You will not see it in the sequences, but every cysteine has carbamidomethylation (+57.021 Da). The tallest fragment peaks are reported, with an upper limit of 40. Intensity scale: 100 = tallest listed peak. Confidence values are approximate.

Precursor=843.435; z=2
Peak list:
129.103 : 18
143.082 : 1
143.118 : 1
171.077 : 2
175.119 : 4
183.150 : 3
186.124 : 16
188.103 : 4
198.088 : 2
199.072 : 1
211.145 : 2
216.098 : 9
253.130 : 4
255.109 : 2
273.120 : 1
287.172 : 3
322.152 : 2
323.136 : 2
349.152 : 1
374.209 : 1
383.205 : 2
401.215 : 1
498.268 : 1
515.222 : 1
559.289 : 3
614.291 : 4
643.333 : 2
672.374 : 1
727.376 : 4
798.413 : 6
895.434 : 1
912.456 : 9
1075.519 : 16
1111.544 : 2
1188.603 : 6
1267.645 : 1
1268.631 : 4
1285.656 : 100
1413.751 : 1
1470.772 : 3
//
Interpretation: unassigned

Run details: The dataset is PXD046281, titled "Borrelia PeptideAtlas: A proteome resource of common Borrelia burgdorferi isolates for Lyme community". Sampled organism(s): Borreliella burgdorferi. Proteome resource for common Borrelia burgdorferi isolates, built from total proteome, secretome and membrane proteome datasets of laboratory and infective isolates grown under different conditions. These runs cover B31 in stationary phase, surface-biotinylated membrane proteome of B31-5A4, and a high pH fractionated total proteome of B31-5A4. The sample: run type: fraction series; strain: B31-5A4; extract: total proteome, high pH reversed-phase fractionation; fraction: fraction 9.